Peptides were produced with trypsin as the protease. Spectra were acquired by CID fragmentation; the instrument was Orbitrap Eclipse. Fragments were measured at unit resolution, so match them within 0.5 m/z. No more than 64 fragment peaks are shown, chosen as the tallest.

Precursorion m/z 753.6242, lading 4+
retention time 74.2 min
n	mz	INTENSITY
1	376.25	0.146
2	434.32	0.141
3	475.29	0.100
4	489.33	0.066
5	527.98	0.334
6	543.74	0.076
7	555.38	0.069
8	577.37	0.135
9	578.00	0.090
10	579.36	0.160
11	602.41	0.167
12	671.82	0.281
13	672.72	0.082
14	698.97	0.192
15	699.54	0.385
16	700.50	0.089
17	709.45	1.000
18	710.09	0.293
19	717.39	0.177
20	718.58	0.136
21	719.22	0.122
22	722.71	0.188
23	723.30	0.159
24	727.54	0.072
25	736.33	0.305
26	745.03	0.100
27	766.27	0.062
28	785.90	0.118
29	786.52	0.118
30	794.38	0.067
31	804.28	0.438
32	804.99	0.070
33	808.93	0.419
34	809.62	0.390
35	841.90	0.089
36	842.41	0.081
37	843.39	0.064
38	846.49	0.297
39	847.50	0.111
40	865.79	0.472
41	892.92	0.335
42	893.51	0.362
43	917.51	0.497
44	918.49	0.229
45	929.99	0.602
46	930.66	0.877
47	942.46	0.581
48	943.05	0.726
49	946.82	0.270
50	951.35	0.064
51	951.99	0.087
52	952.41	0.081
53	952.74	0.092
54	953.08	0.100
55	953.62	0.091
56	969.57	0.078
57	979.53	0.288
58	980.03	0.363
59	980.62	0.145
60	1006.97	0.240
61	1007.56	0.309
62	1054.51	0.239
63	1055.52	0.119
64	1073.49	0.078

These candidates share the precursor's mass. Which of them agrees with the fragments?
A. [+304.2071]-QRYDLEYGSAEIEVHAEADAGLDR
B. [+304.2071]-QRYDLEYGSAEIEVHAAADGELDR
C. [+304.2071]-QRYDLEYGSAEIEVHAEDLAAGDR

C, that is, [+304.2071]-QRYDLEYGSAEIEVHAEDLAAGDR. The matched b and y ions number 20 for A, 19 for B and 23 for C.

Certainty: very strong
Assignments:
b4^2: 434.32
y5: 489.33
y10^2: 527.98
b6^2: 555.38
y11^2: 577.37
y6: 602.41
y7: 717.39
b18^3: 804.28
y16^2 or b19^3: 841.90
y8: 846.49
y8 13C: 847.50
b12^2 or b20^3: 865.79
y9: 917.51
y9 13C: 918.49
b13^2: 929.99
b23^3: 946.82
y18^2: 951.99
b14^2: 979.53
y10: 1054.51
y10 13C: 1055.52
y20^2: 1073.49